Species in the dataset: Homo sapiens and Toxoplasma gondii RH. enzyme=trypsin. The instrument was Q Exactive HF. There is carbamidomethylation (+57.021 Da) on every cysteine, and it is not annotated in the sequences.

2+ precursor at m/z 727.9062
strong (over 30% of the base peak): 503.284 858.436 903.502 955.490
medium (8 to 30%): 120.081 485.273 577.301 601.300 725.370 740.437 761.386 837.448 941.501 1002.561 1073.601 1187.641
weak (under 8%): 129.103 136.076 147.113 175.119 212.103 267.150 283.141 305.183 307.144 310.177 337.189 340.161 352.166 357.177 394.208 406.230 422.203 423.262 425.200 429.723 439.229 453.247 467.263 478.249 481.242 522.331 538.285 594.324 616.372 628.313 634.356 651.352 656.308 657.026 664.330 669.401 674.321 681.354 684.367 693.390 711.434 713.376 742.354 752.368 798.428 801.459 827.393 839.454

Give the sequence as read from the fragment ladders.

Charge 2+ and m/z 727.9062 put the neutral mass of the precursor at 1453.798 Da.

y series, C-terminal end first, starting from the mass of water plus a proton (19.018):
y1 147.113: +128.095 = K
y2 310.177: +163.064 = Y
y3 423.262: +113.085 = L/I
y4 522.331: +99.069 = V
y5 669.401: +147.070 = F
y6 740.437: +71.036 = A
y7 903.502: +163.065 = Y
y8 1002.561: +99.059 = V
y9 1073.601: +71.040 = A
y10 1187.641: +114.040 = N
Interval from the last y ion to the full peptide (MH+): 267.16 = a stretch of undetermined residues

Result: (267.16 Da)NAVYAFVLYK, incomplete where a mass is shown. Any L could be I.

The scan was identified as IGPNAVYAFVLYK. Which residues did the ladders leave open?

267.16 = IGP (calculated 267.158)
Whole peptide: calculated 1453.797 Da, measured 1453.798.

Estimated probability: 99%
Ion assignments:
903.50 y7
1002.56 y8
1073.60 y9
1187.64 y10
740.44 y6
120.08 imm. F
423.26 y3
310.18 y2
283.14 internal PNA
453.25 b5
594.32 y10^2
136.08 imm. Y
340.16 internal GPNA
129.10 y1-H2O
669.40 y5
406.23 y3-NH3
147.11 y1
522.33 y4